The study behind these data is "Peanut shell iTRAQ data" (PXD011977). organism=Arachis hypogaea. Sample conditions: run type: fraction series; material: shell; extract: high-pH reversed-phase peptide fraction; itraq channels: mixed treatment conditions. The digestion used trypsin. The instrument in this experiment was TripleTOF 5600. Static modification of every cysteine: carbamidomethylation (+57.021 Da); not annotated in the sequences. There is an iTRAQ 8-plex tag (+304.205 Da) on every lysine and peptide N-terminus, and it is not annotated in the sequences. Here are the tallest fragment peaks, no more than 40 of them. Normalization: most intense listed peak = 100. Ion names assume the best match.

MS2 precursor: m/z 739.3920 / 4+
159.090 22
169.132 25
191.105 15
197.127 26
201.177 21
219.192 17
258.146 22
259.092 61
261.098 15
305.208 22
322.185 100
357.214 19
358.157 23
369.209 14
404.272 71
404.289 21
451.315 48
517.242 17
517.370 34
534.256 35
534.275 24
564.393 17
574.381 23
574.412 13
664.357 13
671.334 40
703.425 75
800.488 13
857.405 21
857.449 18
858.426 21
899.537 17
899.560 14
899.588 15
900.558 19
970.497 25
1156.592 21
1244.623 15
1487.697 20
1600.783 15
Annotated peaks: 322.185 is y2, 534.275 is y4, 671.334 is y5, 857.405 is y6, 970.497 is y7, 1156.592 is y8, 1487.697 is y11, 1600.783 is y12, 534.256 is y12+++, 404.289 is b1, 517.370 is b2, 574.381 is b3, 703.425 is b4, 800.488 is b5, 899.560 is b6, 517.242 is y4-NH3, 258.146 is int(SGL), 357.214 is int(VSGL), 159.090 is immonium W
Best match: VIGEPVVSGLVLDESWLWHPDFR 99%
Mass error: -8.7 ppm
Share of listed intensity explained: 52%
Organism: Arachis hypogaea
Order not fixed by the main ion series: V7-V11, D13-S15, P20-D21, F22-R23